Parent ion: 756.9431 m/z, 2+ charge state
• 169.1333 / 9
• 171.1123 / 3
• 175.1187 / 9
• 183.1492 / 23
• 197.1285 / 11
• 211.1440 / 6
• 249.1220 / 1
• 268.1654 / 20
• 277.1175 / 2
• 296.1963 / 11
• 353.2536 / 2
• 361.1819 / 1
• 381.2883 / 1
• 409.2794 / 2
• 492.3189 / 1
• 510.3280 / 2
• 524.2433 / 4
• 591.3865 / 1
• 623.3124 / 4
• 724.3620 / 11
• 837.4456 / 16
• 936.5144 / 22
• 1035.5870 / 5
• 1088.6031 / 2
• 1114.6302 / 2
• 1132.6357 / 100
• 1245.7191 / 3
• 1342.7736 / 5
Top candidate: no peptide assigned
Measured neutral mass: 1511.872 Da

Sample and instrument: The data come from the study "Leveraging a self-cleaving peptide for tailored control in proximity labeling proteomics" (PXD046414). Organism: Homo sapiens. Sample conditions: material: cells; extract: streptavidin pull-down of biotinylated proteins. The sample was digested using trypsin. Instrument = Q Exactive HF. Charge deconvolution was applied to those fragments whose charge was readable.